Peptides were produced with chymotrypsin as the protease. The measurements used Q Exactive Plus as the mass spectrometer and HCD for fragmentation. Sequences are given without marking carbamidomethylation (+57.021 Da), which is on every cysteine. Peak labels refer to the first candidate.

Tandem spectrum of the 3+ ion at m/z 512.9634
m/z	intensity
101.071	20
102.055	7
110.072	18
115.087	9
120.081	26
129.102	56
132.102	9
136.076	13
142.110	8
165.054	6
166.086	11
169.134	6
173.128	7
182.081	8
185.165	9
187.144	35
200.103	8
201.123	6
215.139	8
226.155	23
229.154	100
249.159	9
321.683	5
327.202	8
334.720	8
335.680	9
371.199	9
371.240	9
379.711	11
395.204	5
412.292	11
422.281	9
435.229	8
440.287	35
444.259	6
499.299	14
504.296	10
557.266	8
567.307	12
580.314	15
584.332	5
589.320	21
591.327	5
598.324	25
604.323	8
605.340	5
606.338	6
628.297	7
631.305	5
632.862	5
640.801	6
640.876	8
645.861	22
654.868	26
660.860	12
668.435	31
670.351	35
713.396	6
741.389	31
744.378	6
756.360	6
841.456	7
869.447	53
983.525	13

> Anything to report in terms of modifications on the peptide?
No.

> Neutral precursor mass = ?
The m/z less the proton mass (1.00728), all multiplied by 3, is 1535.868 Da.

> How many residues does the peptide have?
It has 14 residues.

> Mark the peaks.
Q immonium = 101.071, E immonium = 102.055, y1+ = 132.102, a2+ = 173.128, internal TL-CO = 187.144, internal AQ = 200.103, b2+ = 201.123, internal TL = 215.139, internal PK = 226.155, y2+ = 229.154, internal PKT = 327.202, y6++ = 334.720, b6++ = 335.680, b7++ = 371.199, b8++ = 435.229, internal PKTL = 440.287, b4+ = 444.259, b11-H2O++ = 589.320, b11++ = 598.324, b12-H2O++ = 645.861, b12++ = 654.868, y6+ = 668.435, b6+ = 670.351, a7+ = 713.396, b7+ = 741.389, a8+ = 841.456, b8+ = 869.447

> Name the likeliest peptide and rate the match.
LSRSPEAQPKTLPL
Probability correct: 99%